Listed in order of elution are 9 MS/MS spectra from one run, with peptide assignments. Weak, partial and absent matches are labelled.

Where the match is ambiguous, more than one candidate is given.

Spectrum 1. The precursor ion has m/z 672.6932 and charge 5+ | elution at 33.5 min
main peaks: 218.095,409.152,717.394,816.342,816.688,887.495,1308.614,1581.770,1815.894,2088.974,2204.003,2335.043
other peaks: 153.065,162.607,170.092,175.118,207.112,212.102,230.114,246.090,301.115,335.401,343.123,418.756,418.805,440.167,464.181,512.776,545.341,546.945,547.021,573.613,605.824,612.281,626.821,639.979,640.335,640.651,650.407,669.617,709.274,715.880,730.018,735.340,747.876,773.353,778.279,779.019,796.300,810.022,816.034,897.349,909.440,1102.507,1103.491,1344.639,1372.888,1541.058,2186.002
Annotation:
175.118: y1 +R
545.341: y4 +ELK
717.394: y6 +GD
887.495: y8 +AV
512.776: y9^2+ +H
626.821: y13^2+
747.876: y16^2+ +GGQ
1581.770: y17 +S
573.613: y18^3+ +H
1815.894: y19 +P
2088.974: y22 +GDT
2204.003: y23 +N(deam)
1102.507: y23^2+
735.340: y23^3+
2335.043: y24 +M
779.019: y24^3+
246.090: b2 +NM
409.152: b3 +Y
796.300: b8
897.349: b9 +T
2186.002: y23-18
778.279: b8-18
218.095: a2
212.102: internal TQ-18
230.114: internal TQ
301.115: internal AGGD
Proposed peptide: NMYAGGDSTQMN(deam)GDTPHSGGQGGGGHAVGDELKR
Certainty: 0.90
Chemical formula: C134H207N45O53S2
Stretches of unproven order: N1-M2, A4-S8, G13-T15, G19-Q21, A27-V28, G29-D30, E31-K33

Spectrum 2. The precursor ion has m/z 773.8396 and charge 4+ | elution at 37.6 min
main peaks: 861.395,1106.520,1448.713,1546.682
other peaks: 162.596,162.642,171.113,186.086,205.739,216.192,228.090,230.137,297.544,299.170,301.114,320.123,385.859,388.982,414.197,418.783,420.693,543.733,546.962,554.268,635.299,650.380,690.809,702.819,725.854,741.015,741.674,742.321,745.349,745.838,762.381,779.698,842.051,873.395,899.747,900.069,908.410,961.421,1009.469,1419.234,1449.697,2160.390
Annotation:
1009.469: y8
1106.520: y9 +P
635.299: y10^2+ +Y
908.410: y15^2+
171.113: b2 +LG
299.170: b3 +Q
414.197: b4 +N(deam)
762.381: y6-17
690.809: y11-18^2+
Proposed peptide: LGQN(deam)GS(ph)TISNSHAQAFEYPDDTHEHKK
Certainty: 0.85
Chemical formula: C128H191N38O50P
Stretches of unproven order: L1-G2, G5-H12, A13-E17, D20-K27

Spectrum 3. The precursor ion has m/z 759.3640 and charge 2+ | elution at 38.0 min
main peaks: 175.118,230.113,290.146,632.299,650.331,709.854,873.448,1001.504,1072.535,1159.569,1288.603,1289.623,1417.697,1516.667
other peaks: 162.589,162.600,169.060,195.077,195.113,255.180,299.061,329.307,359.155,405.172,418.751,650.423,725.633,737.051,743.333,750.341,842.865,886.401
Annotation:
175.118: y1 +R
290.146: y2 +D
405.172: y3 +N(deam)
632.299: y5 +NL
873.448: y7 +LQ
1001.504: y8 +Q
1072.535: y9 +A
1159.569: y10 +S
1288.603: y11 +E
230.113: b2 +TQ
359.155: b3 +E
743.333: y6-17
Proposed peptide: TQESAQLQNLN(deam)DR
Certainty: 0.95
Chemical formula: C60H100N20O26
Stretches of unproven order: T1-Q2, L7-Q8, N9-L10

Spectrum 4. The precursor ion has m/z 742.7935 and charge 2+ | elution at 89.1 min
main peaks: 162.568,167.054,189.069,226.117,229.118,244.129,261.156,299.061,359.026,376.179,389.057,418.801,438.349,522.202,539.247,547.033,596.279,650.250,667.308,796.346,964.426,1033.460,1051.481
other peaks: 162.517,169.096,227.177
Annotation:
261.156: y2 +NK
376.179: y3 +D
539.247: y4 +Y
667.308: y6 +GA
796.346: y7 +E
189.069: b2 +GM
244.129: y2-17
229.118: internal VE
Proposed peptide: GMFSS(ph)VEGAYDNK
Certainty: 0.90
Lower-ranked matches: GMFS(ph)SVEGAYDNK (0.10)
Same sequence; the site is what is uncertain.
Chemical formula: C60H90N15O25PS
Cleavage: one end was not made by the enzyme
Stretches of unproven order: G1-M2, F3-V6, G8-A9, N12-K13

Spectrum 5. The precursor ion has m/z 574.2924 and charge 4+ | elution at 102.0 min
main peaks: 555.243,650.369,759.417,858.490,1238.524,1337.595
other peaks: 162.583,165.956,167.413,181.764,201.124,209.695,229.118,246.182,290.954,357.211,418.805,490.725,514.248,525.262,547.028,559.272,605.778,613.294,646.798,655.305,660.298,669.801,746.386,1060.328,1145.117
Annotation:
246.182: y2 +VK
759.417: y7
858.490: y8 +V
490.725: b9^2+
555.243: b10^2+ +E
1238.524: b11 +E
1337.595: b12 +V
357.211: y3-18
660.298: b12-18^2+
201.124: internal EV-28
229.118: internal EV
Proposed peptide: DGEKN(deam)HINAEEVVVGDLVEVK
Certainty: 0.45
Lower-ranked matches: DGEKNHIN(deam)AEEVVVGDLVEVK (0.40)
Same sequence; the site is what is uncertain.

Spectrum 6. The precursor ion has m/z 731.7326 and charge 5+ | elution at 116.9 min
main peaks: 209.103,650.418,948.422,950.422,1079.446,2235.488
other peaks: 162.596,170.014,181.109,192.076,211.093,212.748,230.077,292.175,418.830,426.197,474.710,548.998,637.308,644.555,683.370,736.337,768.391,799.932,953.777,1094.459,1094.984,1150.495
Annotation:
736.337: y6
426.197: y7^2+ +D
948.422: y8 +P
474.710: y8^2+
1079.446: y9 +M
1150.495: y10 +A
209.103: b2 +AH
1094.459: b19-17^2+
181.109: a2
Proposed peptide: AHPNIHFSVMHPGWVDT(ph)PTIANAMPDFHSSMK isolated at M+2
Certainty: 0.35
Lower-ranked matches: AHPNIHFS(ph)VMHPGWVDTPTIANAMPDFHSSMK isolated at M+2 (0.15); AHPNIHFSVMHPGWVDTPT(ph)IANAMPDFHSSMK isolated at M+2 (0.10)
Same sequence; the site is what is uncertain.

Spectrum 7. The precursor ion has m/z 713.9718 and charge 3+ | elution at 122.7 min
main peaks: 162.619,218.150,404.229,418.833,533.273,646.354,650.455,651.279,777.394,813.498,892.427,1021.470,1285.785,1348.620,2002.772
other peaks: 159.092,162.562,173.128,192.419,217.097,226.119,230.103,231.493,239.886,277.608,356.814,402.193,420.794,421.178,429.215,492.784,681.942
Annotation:
218.150: y2 +AK
404.229: y3 +W
533.273: y4 +E
646.354: y5 +I
777.394: y6 +M
892.427: y7 +D
1021.470: y8 +E
1348.620: y11 +PTE
429.215: internal IEW
159.092: immonium W
Proposed peptide: AS(ph)FDKYPTEEDMIEWAK
Certainty: 0.75
Lower-ranked matches: ASFDKY(ph)PTEEDMIEWAK (0.20)
Same sequence; the site is what is uncertain.

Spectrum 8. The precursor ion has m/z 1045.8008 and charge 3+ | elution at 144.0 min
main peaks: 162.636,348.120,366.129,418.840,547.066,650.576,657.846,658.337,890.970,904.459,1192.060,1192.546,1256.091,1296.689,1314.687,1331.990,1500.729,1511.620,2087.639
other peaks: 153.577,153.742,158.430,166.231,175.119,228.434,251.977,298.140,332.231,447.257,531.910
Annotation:
332.231: y3 +GKK
447.257: y4 +N(deam)
1314.687: y12
657.846: y12^2+
1256.091: y22^2+
366.129: b3 +DSY
1296.689: y12-18
348.120: b3-18
298.140: internal PAE
Proposed peptide: DSYMQEFDTC(cam)VVSC(cam)VPAELTLENN(deam)GKK
Certainty: 0.60

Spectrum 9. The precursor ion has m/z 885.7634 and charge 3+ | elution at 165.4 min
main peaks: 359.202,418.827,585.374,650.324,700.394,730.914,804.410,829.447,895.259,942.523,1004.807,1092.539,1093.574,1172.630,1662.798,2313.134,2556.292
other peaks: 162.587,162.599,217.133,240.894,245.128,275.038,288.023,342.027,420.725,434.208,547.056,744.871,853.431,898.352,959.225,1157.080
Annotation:
359.202: y3 +PSR
585.374: y5 +LL
700.394: y6 +D
829.447: y7 +E
942.523: y8 +L
1172.630: y10 +TE
245.128: b2 +FP
217.133: a2
Proposed peptide: FPENGWIS(ph)TEKLTELEDLLPSR isolated at M+1
Certainty: 0.55
Lower-ranked matches: FPENGWIST(ph)EKLTELEDLLPSR isolated at M+1 (0.25)
Same sequence; the site is what is uncertain.

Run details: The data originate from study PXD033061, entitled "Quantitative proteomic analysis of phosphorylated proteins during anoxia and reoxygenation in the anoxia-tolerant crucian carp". The sample derives from Carassius carassius. Sample details: material: brain; extract: phosphopeptides (TiO2 enrichment). Peptides were generated by digestion with trypsin. Run on Q Exactive.